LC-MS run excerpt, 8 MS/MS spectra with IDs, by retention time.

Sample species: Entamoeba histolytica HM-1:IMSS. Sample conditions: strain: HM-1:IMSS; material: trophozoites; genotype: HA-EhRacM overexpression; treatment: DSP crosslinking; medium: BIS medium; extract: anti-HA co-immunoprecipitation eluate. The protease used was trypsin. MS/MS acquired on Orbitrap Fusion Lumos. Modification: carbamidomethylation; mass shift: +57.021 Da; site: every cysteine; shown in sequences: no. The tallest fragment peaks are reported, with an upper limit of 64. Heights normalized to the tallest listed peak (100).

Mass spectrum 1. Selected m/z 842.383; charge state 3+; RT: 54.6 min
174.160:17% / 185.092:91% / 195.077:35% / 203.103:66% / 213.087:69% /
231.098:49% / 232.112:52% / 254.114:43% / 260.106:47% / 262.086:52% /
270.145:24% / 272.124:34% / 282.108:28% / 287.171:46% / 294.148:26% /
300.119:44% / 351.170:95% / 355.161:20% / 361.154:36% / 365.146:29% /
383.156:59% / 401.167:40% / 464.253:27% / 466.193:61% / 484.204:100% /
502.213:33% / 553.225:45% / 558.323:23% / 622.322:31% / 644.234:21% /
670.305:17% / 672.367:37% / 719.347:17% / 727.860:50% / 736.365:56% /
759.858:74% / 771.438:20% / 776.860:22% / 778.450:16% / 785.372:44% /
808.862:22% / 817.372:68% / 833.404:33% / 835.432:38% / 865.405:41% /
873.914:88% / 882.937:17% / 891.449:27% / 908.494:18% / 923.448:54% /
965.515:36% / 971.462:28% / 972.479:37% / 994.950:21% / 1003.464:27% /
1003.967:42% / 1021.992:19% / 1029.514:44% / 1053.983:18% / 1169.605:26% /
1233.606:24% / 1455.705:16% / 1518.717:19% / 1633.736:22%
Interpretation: ETSTTCVLDGNNGFGHVNGTIGM[Oxidation]K
How sure: 99%
Matched intensity: 68%; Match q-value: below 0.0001; Protein match: Malate dehydrogenase, putative (EHI_165350, C4M213); Observed mass: 2524.127 Da; Order not fixed by the main ion series: E1-T2, S3-T4, G10-N12, G13-F14, G15-H16, G19-T20, M23-K24
Labelled peaks: 294.148 y2, 351.170 y3, 464.253 y4, 622.322 y6, 736.365 y7, 835.432 y8, 1029.514 y10, 1233.606 y12, 1518.717 y15, 759.858 y15++, 1633.736 y16, 817.372 y16++, 873.914 y17++, 923.448 y18++, 1003.464 y19++, 1053.983 y20++, 231.098 b2, 287.171 y3-CH4SO, 558.323 y6-CH4SO, 672.367 y7-CH4SO, 771.438 y8-CH4SO, 908.494 y9-CH4SO, 965.515 y10-CH4SO, 1169.605 y12-CH4SO, 727.860 y15-CH4SO++, 785.372 y16-CH4SO++, 808.862 y16-NH3++, 865.405 y17-NH3++, 891.449 y18-CH4SO++, 971.462 y19-CH4SO++, 994.950 y19-NH3++, 1021.992 y20-CH4SO++, 213.087 b2-H2O, 300.119 b3-H2O, 401.167 b4-H2O, 502.213 b5-H2O, 203.103 a2, 232.112 internal CV-CO, 260.106 internal CV, 262.086 internal TC, 361.154 internal TCV, 1003.967 y19++ iso1

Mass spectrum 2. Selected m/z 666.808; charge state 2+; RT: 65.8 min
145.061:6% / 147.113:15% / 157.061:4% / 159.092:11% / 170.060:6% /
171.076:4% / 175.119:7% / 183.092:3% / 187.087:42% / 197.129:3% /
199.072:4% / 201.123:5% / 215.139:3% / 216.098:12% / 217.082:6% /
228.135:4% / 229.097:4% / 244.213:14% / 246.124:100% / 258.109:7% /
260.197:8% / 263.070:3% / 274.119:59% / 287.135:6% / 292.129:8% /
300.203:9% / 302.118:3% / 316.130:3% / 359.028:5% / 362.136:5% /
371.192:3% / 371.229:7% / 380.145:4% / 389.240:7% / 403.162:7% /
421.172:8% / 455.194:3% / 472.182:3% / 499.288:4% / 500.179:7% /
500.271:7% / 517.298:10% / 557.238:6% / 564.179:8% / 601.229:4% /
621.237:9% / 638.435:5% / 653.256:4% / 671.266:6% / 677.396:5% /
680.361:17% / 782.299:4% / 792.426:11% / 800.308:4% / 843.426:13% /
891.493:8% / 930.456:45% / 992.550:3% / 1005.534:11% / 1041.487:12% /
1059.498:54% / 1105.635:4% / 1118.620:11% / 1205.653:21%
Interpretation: SWESYYQELK
How sure: 99%
Matched intensity: 61%; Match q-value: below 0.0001; Protein match: GH15-like domain-containing protein (EHI_044370, C4M784); Observed mass: 1331.601 Da; Order not fixed by the main ion series: S1-W2
Labelled peaks: 147.113 y1, 260.197 y2, 389.240 y3, 517.298 y4, 680.361 y5, 843.426 y6, 930.456 y7, 1059.498 y8, 274.119 b2, 403.162 b3, 653.256 b5, 371.229 y3-H2O, 499.288 y4-H2O, 500.271 y4-NH3, 1041.487 y8-H2O, 472.182 b4-H2O, 246.124 a2, 199.072 internal ES-H2O, 217.082 internal ES, 258.109 internal QE, 292.129 internal YQ, 316.130 internal WE, 362.136 internal ESY-H2O, 371.192 internal QEL, 380.145 internal ESY, 421.172 internal YQE, 455.194 internal YYQ, 159.092 imm W

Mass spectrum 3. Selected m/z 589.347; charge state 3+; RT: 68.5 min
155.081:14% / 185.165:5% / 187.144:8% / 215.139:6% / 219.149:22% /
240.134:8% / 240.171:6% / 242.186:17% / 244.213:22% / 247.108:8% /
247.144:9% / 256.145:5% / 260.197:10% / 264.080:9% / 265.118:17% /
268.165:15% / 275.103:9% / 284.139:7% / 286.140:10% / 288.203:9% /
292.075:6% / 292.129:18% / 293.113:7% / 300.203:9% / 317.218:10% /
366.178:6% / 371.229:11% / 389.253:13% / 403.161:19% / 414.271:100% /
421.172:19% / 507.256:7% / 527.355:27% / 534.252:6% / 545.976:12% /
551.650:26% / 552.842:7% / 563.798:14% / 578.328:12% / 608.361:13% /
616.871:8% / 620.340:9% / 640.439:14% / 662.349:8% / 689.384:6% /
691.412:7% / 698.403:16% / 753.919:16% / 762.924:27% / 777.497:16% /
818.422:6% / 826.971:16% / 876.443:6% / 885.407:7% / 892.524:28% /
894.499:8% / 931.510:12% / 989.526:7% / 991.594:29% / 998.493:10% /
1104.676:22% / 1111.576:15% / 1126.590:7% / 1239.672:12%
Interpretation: IKEYQIVDHLLPGLK
How sure: 99%
Matched intensity: 70%; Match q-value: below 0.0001; Protein match: Small ribosomal subunit protein uS5 (EHI_020280, C4M7U0); Observed mass: 1765.019 Da; Order not fixed by the main ion series: L14-K15
Labelled peaks: 260.197 y2, 317.218 y3, 414.271 y4, 527.355 y5, 640.439 y6, 777.497 y7, 389.253 y7++, 892.524 y8, 991.594 y9, 1104.676 y10, 552.842 y10++, 616.871 y11++, 698.403 y12++, 762.924 y13++, 826.971 y14++, 551.650 y14+++, 242.186 b2, 371.229 b3, 662.349 b5, 989.526 b8, 1126.590 b9, 563.798 b9++, 1239.672 b10, 620.340 b10++, 753.919 b13++, 608.361 y11-NH3++, 155.081 internal PG, 265.118 internal EY-CO, 268.165 internal LPG, 275.103 internal EY-H2O, 292.129 internal YQ, 293.113 internal EY, 366.178 internal DHL, 403.161 internal EYQ-H2O, 421.172 internal EYQ, 534.252 internal EYQI

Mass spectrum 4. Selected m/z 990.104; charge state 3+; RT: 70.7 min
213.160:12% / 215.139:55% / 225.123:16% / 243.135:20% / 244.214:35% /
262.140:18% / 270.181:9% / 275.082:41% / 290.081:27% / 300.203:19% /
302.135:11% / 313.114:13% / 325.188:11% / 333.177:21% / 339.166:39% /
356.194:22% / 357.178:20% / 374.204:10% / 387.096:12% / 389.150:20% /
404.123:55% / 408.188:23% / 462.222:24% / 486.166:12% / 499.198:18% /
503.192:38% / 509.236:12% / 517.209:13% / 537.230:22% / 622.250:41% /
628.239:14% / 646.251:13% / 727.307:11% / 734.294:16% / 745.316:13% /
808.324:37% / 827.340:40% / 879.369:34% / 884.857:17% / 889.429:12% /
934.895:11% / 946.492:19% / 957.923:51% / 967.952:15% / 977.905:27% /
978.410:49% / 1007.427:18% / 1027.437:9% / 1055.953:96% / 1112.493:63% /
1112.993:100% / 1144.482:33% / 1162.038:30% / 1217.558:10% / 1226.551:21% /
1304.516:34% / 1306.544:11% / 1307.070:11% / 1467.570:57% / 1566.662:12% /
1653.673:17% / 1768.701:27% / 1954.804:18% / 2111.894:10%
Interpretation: EINCEVIGVSVDSVYCHQAWCEADK
How sure: 99%
Matched intensity: 80%; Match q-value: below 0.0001; Observed mass: 2967.290 Da; Order not fixed by the main ion series: E1-I2, S10-V11, D24-K25
Labelled peaks: 262.140 y2, 333.177 y3, 462.222 y4, 622.250 y5, 808.324 y6, 879.369 y7, 1007.427 y8, 1144.482 y9, 1304.516 y10, 1467.570 y11, 734.294 y11++, 1566.662 y12, 1653.673 y13, 827.340 y13++, 1768.701 y14, 884.857 y14++, 1954.804 y16, 977.905 y16++, 1027.437 y17++, 1055.953 y18++, 1112.493 y19++, 1162.038 y20++, 1226.551 y21++, 243.135 b2, 357.178 b3, 517.209 b4, 646.251 b5, 745.316 b6, 1217.558 y21-H2O++, 225.123 b2-H2O, 339.166 b3-H2O, 499.198 b4-H2O, 628.239 b5-H2O, 727.307 b6-H2O, 215.139 a2, 213.160 internal VI, 270.181 internal VIG, 275.082 internal NC, 290.081 internal CE, 302.135 internal SVD, 389.150 internal CEV, 404.123 internal NCE, 503.192 internal NCEV, 978.410 y16++ iso1, 1112.993 y19++ iso1

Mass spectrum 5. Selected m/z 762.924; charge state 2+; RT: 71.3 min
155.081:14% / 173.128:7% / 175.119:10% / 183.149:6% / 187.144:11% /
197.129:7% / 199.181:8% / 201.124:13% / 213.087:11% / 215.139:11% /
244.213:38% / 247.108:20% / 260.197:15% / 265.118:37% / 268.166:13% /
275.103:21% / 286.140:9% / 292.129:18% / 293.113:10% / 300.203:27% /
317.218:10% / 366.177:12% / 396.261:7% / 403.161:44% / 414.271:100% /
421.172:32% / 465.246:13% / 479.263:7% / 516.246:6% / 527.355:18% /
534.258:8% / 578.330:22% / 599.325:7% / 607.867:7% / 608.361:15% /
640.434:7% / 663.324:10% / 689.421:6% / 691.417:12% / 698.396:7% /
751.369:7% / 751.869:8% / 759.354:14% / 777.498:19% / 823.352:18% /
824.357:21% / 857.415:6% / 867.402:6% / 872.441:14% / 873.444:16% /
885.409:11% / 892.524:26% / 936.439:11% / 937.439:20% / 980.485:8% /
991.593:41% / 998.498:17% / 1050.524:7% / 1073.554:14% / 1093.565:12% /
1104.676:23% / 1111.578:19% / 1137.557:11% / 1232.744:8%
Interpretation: EYQIVDHLLPGLK
How sure: 99%
Matched intensity: 61%; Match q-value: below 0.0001; Protein match: Small ribosomal subunit protein uS5 (EHI_020280, C4M7U0); Observed mass: 1523.833 Da; Order not fixed by the main ion series: L12-K13
Labelled peaks: 260.197 y2, 317.218 y3, 414.271 y4, 527.355 y5, 640.434 y6, 777.498 y7, 892.524 y8, 991.593 y9, 1104.676 y10, 1232.744 y11, 698.396 y12++, 293.113 b2, 421.172 b3, 534.258 b4, 885.409 b7, 998.498 b8, 1111.578 b9, 396.261 y4-H2O, 607.867 y11-H2O++, 608.361 y11-NH3++, 275.103 b2-H2O, 403.161 b3-H2O, 516.246 b4-H2O, 867.402 b7-H2O, 980.485 b8-H2O, 1093.565 b9-H2O, 265.118 a2, 857.415 a7, 155.081 internal PG, 268.166 internal LPG, 292.129 internal YQ, 366.177 internal DHL, 465.246 internal IVDH, 479.263 internal DHLL
Probable second peptide in the scan: GDLTSLLCGVM[Oxidation]ANR/2 at m/z 761.87, with 175.119 y1, 286.140 b3, 663.324 y6, 823.352 y7, 936.439 y8

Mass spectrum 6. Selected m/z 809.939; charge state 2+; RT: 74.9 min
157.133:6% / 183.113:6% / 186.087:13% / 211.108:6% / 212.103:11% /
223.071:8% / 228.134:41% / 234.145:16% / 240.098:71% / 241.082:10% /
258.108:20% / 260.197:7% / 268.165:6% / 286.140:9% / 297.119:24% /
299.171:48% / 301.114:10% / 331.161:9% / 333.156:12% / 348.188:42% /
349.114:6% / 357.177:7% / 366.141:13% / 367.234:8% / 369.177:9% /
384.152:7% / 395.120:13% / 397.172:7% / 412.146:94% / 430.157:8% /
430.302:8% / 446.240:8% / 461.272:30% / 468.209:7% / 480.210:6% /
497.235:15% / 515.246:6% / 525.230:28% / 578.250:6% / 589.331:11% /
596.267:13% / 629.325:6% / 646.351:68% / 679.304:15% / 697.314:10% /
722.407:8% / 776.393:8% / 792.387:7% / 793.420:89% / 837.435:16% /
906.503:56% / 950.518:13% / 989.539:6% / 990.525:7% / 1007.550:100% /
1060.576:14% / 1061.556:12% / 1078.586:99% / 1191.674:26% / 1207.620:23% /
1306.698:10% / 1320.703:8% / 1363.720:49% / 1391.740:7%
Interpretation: LNALEQIDYEAVLK
How sure: 99%
Matched intensity: 24%; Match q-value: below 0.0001; Protein match: 4-alpha-glucanotransferase (EHI_148560, C4LT26); Observed mass: 1617.863 Da; Order not fixed by the main ion series: L1-N2, Y9-E10, A11-V12, L13-K14
Labelled peaks: 260.197 y2, 430.302 y4, 722.407 y6, 837.435 y7, 950.518 y8, 1078.586 y9, 1207.620 y10, 1320.703 y11, 1391.740 y12, 228.134 b2, 299.171 b3, 1060.576 y9-H2O, 1061.556 y9-NH3, 211.108 b2-NH3, 357.177 internal QID
Probable second peptide in the scan: EQGDLATLFGQINSK/2 at m/z 810.91, with 234.145 y2, 258.108 b2, 348.188 y3, 430.157 b4, 461.272 y4, 589.331 y5, 646.351 y6, 793.420 y7, 906.503 y8, 1007.550 y9, 1191.674 y11, 1306.698 y12, 1363.720 y13

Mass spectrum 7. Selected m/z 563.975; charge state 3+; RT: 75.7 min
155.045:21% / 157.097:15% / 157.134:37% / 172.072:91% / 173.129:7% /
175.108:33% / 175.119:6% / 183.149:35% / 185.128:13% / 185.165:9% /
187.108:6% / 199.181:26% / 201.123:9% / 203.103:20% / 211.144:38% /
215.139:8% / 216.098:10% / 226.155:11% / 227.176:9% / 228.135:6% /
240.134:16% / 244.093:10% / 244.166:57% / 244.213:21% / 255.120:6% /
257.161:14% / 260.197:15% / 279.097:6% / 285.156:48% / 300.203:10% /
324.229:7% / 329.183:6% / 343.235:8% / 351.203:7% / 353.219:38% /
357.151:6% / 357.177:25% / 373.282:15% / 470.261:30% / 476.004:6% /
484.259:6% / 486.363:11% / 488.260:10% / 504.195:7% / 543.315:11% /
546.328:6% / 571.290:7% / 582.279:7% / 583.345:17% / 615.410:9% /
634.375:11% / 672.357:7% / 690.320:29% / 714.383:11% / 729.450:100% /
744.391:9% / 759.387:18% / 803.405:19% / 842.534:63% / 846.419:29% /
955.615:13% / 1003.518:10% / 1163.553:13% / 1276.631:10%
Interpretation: ALNTLFALSSEAEVPK
How sure: 90%
Matched intensity: 18%; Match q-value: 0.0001; Protein match: Uncharacterized protein (EHI_068510, C4LU42); Observed mass: 1688.903 Da; Order not fixed by the main ion series: A1-L2, N3-L8, A12-E13, P15-K16
Labelled peaks: 244.166 y2, 343.235 y3, 543.315 y5, 672.357 y6, 759.387 y7, 846.419 y8, 185.128 b2, 226.155 y2-H2O, 744.391 y14-H2O++, 714.383 b7-NH3, 157.134 a2
Probable second peptide in the scan: GNLINELLIK/2 at m/z 563.85, with 172.072 b2, 260.197 y2, 285.156 b3, 373.282 y3, 486.363 y4, 615.410 y5, 729.450 y6, 842.534 y7, 955.615 y8

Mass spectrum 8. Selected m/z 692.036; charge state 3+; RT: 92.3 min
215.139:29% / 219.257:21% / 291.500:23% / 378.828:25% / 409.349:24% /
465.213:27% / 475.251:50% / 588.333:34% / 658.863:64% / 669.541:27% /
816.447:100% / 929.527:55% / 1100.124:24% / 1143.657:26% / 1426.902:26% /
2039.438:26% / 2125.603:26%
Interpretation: GNSTTEIEVTLIDLLEQAK
How sure: 90%
Matched intensity: 48%; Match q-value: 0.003; Protein match: Trafficking protein particle complex subunit (EHI_025820, C4M937); Observed mass: 2073.086 Da; Order not fixed by the main ion series: G1-V9, T10-L11, D13-L14, E16-K19
Labelled peaks: 475.251 y4, 588.333 y5, 816.447 y7, 929.527 y8, 1143.657 y10, 215.139 internal TL